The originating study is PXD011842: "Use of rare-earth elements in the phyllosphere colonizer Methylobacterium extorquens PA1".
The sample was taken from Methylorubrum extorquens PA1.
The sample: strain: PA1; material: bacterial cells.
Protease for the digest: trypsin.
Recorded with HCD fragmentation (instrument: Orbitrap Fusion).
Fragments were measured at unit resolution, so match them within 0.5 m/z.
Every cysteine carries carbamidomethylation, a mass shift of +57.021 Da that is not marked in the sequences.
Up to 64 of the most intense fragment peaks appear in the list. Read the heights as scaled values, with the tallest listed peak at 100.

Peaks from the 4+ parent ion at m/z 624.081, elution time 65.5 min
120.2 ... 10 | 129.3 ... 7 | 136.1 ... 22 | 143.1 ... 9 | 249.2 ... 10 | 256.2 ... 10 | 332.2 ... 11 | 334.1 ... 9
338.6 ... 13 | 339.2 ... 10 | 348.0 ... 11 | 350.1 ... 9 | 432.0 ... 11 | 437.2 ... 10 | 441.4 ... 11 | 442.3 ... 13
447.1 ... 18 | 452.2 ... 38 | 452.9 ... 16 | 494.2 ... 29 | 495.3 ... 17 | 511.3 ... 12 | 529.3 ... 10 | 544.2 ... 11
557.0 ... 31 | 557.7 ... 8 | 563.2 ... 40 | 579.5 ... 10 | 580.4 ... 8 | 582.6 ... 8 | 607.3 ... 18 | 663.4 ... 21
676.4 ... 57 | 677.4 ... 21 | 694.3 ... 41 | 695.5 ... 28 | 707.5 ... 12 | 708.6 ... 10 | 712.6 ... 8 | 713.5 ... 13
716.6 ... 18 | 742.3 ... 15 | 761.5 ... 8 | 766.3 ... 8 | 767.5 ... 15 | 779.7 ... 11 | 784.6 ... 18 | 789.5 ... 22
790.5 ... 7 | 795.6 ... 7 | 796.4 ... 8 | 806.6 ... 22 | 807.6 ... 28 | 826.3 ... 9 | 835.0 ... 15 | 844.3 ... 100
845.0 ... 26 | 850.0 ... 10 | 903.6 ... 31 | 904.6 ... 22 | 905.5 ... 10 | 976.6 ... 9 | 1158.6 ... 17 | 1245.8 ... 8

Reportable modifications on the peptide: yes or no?
Modifications to report: none.

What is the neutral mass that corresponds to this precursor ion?
By the relation M = (m/z − 1.00728) × 4, M is 2492.295 Da.

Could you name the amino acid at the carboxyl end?
Lysine [K].

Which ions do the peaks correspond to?
332.2 is y3; 806.6 is y7; 903.6 is y8; 452.2 is y8^2+; 1158.6 is y11; 1245.8 is y12; 716.6 is y14^2+; 795.6 is y16^2+; 563.2 is y17^3+; 437.2 is b4; 494.2 is b5; 607.3 is b6; 694.3 is b7; 348.0 is b7^2+; 676.4 is b7-H2O; 707.5 is y6 or y14-H2O^2+; 789.5 is b8-H2O or y7-NH3; 844.3 is b18^2+ or y17^2+; 120.2 is immonium F; 677.4 is b7-H2O isotope; 904.6 is y8 isotope

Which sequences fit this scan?
HADIGISLPGTGESPSAPVFIDGKK - confident, 99%

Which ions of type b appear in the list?
b4, b5, b6 and b7.

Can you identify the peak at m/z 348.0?
The ion observed at m/z 348.0 is b7^2+. It represents the first 7 residues (HADIGIS), charge 2+.

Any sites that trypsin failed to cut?
Yes, 1; the enzyme did not cut after K24.

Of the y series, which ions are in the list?
y3, y7, y8, y11, y12, y14, y16 and y17.